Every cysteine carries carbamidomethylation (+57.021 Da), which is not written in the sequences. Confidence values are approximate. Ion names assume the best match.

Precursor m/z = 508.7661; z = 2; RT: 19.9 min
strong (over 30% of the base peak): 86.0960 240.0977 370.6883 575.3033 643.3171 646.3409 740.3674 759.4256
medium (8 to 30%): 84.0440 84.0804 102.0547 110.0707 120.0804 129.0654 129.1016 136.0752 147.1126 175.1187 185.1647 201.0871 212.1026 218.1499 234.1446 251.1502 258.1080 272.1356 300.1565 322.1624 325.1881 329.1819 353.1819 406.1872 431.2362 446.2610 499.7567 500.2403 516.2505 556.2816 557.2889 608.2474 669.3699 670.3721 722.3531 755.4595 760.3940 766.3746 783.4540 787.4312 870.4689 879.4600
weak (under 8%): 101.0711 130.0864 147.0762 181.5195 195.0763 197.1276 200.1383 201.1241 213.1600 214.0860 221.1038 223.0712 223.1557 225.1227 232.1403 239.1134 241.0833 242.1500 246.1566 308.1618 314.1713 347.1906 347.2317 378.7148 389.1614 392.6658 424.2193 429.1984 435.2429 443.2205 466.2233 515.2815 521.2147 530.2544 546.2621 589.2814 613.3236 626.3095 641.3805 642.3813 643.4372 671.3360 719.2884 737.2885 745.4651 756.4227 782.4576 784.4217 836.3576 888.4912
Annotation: Imm-E-H2O = 84.04, Imm-K-NH3 = 84.08, Imm-L/I = 86.10, Imm-Q = 101.07, a1 = 102.05, y1-H2O = 129.10, y1-NH3 = 130.09, y1 = 147.11, y2-H2O = 200.14, y2-NH3 = 201.12, y2 = 218.15, b2-H2O = 240.10, b2-NH3 = 241.08, b2 = 258.11, internal-AEV = 300.16, internal-IAE = 314.17, y3-H2O = 329.18, y3 = 347.19, b3-H2O = 353.18, b4-H2O = 424.22, internal-AEVE = 429.20, y8-H2O++ = 435.24, y4 = 446.26, prec-H2O++ = 499.76, y5-H2O = 557.29, y5 = 575.30, y6 = 646.34, y7 = 759.43
Plausible peptides:
* EQIAEVEAK	firm
Calculated monoisotopic mass: 1015.5186 Da
Error: -0.9 ppm
Backbone bonds with an ion: 7 of 8
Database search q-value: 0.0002
Source protein: aconitate hydratase (TGME49_226730, A0A125YJV5)
Measured neutral mass: 1015.518 Da
Residues whose order the peaks leave open: E1-Q2
Apparently also in the isolation window: LVEHAGADHTYVESDCAR (4+, m/z 508.23): y1 = 175.12, b2 = 213.16, y2 = 246.16, y3 = 406.19, y4 = 521.21, y5 = 608.25, y6 = 737.29, y7 = 836.36

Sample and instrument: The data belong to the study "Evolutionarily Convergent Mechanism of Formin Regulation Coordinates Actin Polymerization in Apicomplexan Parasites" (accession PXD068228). The sample was prepared from Toxoplasma gondii ME49. Experimental condition: strain: ME49; extract: in-gel tryptic digest. The protein sample was treated with trypsin for digestion. Spectra were acquired on Orbitrap Eclipse.